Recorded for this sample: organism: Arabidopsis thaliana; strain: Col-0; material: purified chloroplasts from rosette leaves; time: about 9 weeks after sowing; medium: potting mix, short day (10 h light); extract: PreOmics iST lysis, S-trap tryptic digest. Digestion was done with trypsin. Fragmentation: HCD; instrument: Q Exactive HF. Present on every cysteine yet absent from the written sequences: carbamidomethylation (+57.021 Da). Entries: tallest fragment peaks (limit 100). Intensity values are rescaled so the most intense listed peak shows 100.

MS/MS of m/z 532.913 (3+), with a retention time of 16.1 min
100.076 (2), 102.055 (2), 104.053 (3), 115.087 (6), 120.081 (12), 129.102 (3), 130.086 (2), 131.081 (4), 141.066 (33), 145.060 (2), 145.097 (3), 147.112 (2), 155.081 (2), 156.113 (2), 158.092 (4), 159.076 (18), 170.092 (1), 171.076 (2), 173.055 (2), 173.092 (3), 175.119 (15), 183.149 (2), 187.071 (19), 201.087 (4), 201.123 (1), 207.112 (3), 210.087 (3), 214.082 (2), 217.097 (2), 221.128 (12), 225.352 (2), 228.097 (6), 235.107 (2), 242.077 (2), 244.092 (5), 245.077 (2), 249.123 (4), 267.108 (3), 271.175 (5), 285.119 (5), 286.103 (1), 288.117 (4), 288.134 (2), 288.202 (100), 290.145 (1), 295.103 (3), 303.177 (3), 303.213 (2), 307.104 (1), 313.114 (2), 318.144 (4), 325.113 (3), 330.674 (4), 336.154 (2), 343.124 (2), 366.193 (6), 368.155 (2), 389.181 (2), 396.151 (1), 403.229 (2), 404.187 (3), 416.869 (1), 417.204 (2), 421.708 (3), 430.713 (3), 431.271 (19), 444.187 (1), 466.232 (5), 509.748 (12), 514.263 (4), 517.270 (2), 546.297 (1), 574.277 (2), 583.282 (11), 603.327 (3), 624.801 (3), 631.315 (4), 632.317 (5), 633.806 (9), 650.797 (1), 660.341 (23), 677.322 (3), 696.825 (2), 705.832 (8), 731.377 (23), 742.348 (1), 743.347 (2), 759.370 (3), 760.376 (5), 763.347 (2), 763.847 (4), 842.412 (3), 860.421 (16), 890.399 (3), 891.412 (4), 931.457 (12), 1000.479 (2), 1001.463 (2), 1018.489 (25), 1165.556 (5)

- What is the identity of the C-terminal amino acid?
  Lysine, symbol K.

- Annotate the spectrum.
  102.06 imm(E), 120.08 imm(F), 129.10 y1-H2O, 130.09 y1-NH3, 145.06 internal-GS, 147.11 y1, 159.08 a2, 173.06 internal-DG, 173.09 internal-AE-CO, 187.07 b2, 201.09 internal-AE, 207.11 internal-FS-CO, 217.10 internal-FS-H2O, 221.13 internal-TF-CO, 235.11 internal-FS, 244.09 b3, 249.12 internal-TF, 288.12 internal-SAE, 303.21 y2, 313.11 b4-H2O, 318.14 internal-STF-H2O, 330.67 y6^2, 336.15 internal-STF, 366.19 y7^2, 421.71 y8-H2O^2, 430.71 y8^2, 431.27 y3, 466.23 y9^2, 509.75 y10^2, 546.30 y4, 574.28 y11-H2O^2, 583.28 y11^2, 624.80 y12-H2O^2, 633.81 y12^2, 660.34 y6, 677.32 y13^2, 696.83 y14-H2O^2, 705.83 y14^2, 731.38 y7, 763.35 y15^2, 842.41 y8-H2O, 860.42 y8, 931.46 y9, 1000.48 y10-H2O, 1001.46 y10-NH3, 1018.49 y10, 1165.56 y11

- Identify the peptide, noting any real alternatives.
  ADGSTFSAEAGGDQRK (near certain)

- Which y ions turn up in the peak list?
  y1, y2, y3, y4, y6, y7, y8, y9, y10, y11, y12, y13, y14 and y15.